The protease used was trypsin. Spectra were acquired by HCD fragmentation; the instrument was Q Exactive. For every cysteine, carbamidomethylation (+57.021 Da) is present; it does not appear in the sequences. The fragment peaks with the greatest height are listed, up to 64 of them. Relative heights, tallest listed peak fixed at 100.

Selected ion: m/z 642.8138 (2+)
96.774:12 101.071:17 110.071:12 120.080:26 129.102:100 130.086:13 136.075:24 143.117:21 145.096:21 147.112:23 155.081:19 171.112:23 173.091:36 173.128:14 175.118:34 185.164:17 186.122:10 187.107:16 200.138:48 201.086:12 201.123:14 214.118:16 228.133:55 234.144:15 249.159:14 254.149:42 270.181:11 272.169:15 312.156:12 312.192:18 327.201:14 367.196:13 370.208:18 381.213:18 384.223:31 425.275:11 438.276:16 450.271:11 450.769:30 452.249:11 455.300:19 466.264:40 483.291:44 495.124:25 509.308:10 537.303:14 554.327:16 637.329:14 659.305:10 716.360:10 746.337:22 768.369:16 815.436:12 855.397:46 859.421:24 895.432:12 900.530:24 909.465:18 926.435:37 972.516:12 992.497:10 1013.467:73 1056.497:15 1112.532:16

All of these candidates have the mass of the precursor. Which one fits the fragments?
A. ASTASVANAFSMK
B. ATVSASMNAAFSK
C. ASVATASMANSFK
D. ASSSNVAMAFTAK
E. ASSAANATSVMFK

Best fit: B
Matched b and y fragment ions: 2 for A, 11 for B, 3 for C, 3 for D and 1 for E.

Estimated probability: 99%
What each peak is:
F immonium 120.080
y1-H2O 129.102
y1-NH3 130.086
a2 145.096
y1 147.112
b2-H2O 155.081
b2 173.091
y2 234.144
b3-H2O 254.149
y3 381.213
y4 452.249
y6 637.329
y7 768.369
y8 855.397
y9 926.435
y10 1013.467
y11 1112.532